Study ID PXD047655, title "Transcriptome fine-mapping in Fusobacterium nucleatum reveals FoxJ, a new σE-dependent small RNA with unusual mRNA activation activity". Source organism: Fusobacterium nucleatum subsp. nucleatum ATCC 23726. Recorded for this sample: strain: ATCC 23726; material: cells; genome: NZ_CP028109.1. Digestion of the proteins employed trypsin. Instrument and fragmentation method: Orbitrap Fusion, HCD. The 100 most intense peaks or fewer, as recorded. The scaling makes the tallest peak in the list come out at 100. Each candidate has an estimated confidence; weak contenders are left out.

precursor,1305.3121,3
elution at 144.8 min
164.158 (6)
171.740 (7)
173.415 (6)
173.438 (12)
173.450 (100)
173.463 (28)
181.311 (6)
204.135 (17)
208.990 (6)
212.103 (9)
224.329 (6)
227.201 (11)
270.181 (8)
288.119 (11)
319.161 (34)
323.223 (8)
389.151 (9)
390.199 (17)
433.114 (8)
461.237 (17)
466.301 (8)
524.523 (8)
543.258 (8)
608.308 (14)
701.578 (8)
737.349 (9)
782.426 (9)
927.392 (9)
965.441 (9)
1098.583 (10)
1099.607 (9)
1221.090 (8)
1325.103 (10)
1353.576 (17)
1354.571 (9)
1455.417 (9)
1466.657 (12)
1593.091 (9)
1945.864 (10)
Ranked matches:
1. VGIIGAGTMGAGIAQAFAQTEGFTVVLC(cam)DINNEFAAN(deam)GK (good, 90%)
Formula: C171H269N45O56S2; Error: +3.0 ppm; Explained intensity: 39%; Cleavages seen: 11 of 38; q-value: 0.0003; Protein: 3-hydroxyacyl-CoA dehydrogenase, NAD binding domain protein (hbd, D5RAC0); Observed mass: 3912.914 Da; Order taken from the database: V1-I3, I4-I13, A14-V26, C28-I30, G38-K39
Peaks accounted for: 204.135 (y2+), 270.181 (b3+), 288.119 (TEG internal), 319.161 (y3+), 389.151 (LC(cam)D internal), 390.199 (y4+), 461.237 (y5+), 608.308 (y6+), 737.349 (y7+), 782.426 (b9-H2O+), 965.441 (y9+), 1098.583 (b13+), 1353.576 (y12+), 1354.571 (y12+ M+1), 1466.657 (y13+)